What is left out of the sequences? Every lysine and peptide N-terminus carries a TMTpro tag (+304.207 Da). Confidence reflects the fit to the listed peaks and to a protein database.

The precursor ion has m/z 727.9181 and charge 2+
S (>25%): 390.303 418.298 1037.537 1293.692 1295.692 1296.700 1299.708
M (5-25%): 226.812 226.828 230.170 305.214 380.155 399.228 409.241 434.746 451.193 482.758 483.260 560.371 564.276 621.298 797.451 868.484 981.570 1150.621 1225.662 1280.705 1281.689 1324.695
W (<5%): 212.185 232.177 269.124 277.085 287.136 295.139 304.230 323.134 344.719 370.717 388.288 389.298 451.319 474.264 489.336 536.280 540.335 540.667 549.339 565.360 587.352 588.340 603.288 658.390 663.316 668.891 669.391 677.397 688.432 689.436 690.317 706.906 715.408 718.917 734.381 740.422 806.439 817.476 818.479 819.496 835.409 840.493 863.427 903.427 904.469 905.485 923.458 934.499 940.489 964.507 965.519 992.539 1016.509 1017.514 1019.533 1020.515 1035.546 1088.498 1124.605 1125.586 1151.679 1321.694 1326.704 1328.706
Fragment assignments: 474.264 = y4, 587.352 = y5, 658.390 = y6, 715.408 = y7, 940.489 = y10, 1037.537 = y11, 418.298 = b1, 669.391 = b4, 740.422 = b5, 797.451 = b6, 868.484 = b7, 981.570 = b8, 1151.679 = b10, 1280.705 = b11, 287.136 = y2-NH3, 399.228 = y3-H2O, 923.458 = y10-NH3, 1019.533 = y11-H2O, 1020.515 = y11-NH3, 390.303 = a1, 840.493 = a7, 718.917 = precursor-H2O²⁺, 323.134 = internal-PN[Ammonia-loss]GA, 380.155 = internal-PN[Ammonia-loss]GAG, 451.193 = internal-PN[Ammonia-loss]GAGA, 305.214 = intact tag
Candidate peptides:
- LPN[Ammonia-loss]GAGALGIER (confidence 0.75)
- other (confidence 0.25)
Precursor neutral mass: 1453.822 Da

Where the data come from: Cleavage enzyme: trypsin. The mass spectrometer used for acquisition was Orbitrap Fusion Lumos.